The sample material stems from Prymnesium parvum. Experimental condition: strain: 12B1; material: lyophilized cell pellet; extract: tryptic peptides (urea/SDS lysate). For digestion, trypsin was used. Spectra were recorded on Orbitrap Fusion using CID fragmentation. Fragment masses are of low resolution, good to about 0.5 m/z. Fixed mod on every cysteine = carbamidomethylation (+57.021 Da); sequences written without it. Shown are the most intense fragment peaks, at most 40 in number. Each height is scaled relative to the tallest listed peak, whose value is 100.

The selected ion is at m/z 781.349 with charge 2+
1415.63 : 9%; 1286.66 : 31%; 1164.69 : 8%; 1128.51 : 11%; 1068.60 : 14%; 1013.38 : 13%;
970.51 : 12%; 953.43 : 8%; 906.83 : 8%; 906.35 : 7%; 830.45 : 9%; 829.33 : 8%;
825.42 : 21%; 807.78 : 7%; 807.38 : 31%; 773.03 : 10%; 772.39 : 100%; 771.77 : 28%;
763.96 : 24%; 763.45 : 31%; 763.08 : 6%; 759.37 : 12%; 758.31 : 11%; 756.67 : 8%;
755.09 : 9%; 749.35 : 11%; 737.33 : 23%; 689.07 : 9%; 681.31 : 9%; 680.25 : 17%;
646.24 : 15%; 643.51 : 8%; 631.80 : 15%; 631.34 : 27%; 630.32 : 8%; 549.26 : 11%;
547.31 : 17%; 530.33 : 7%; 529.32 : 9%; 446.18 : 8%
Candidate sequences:
  MAYQDKFESWEK (confidence 99%)
Modifications: none
Molecular formula: C71H100N16O22S
Theoretical neutral mass: 1560.6919 Da
Backbone bonds with an ion: 7 of 11
Protein's organism: Prymnesium parvum
Observed mass: 1560.683 Da
Order taken from the database: M1-A2, Y3-Q4, F7-E8, S9-W10
Peak identities: y(4) at 549.26 | y(10)^2 at 680.25 | b(6) at 737.33 | precursor-18^2 at 772.39 | y(6) at 825.42 | y(7) at 953.43 | b(8) at 1013.38 | y(8) at 1068.60 | b(10) at 1286.66 | b(11) at 1415.63